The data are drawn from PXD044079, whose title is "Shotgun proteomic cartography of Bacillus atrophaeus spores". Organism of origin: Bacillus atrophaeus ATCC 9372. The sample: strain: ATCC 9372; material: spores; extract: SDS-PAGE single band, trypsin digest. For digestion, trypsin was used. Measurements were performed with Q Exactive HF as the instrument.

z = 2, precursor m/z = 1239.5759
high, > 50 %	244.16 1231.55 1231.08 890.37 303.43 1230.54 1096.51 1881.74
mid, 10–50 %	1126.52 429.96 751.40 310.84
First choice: TADTTREDMAFLSYTSGTTGQPK
Confidence: 0.60
Other candidates: none found
Observed mass: 2477.137 Da
Labelled peaks: 244.16 = y2, 1126.52 = y11, 890.37 = b8, 1231.08 = parent-NH3++